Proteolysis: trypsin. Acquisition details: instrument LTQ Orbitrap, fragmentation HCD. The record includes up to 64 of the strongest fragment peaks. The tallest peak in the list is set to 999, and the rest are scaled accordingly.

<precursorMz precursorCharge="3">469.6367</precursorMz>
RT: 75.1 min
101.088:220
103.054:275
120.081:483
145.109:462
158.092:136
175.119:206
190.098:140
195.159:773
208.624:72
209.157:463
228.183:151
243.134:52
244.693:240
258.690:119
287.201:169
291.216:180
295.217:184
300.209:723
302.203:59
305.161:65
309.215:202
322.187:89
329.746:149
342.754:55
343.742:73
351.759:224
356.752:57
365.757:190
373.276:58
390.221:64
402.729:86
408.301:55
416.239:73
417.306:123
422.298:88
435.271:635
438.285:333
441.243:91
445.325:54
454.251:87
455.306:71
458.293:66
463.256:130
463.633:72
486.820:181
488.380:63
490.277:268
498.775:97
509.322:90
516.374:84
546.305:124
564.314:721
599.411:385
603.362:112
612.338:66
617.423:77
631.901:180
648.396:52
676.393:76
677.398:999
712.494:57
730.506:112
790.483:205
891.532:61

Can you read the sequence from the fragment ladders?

Precursor record: m/z 469.6367 | charge 3+ | neutral mass 1405.888 Da.

y ions, from the C-terminus, starting at water plus a proton (19.018):
y1 175.119: +156.101 = R
y2 322.187: +147.068 = F
y3 435.271: +113.084 = L/I
y4 564.314: +129.043 = E
y5 677.398: +113.084 = L/I
y6 790.483: +113.085 = L/I
y7 891.532: +101.049 = T
Last y ion to whole peptide (MH+): 515.36 = tentatively K(+144.10) + V, after taking off the terminal +144.10, order unknown

With a proton (1.007) as the starting point, the b ladder from the N-terminus reads:
b1 417.306: +416.299 = K(+144.10) with the terminal +144.10
b2 516.374: +99.068 = V
b3 617.423: +101.049 = T
b4 730.506: +113.083 = L/I

Calculated mass 1405.890 Da; matched peptide [iTRAQ4plex]-K[iTRAQ4plex]VTILELFR. Telling L from I takes more than these masses.

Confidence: 99%
Fragment ions: 120.08 imm F; 145.11 intact tag; 158.09 y1-NH3; 175.12 y1; 209.16 b1++; 243.13 int. LE; 258.69 b2++; 300.21 b3-H2O++; 305.16 y2-NH3; 309.22 b3++; 322.19 y2; 356.75 b4-H2O++; 365.76 b4++; 417.31 b1; 422.30 b5++; 435.27 y3; 463.63 prec-H2O+++; 486.82 b6++; 488.38 a2; 516.37 b2; 546.31 y4-H2O; 564.31 y4; 599.41 b3-H2O; 617.42 b3; 677.40 y5; 712.49 b4-H2O; 730.51 b4; 790.48 y6; 891.53 y7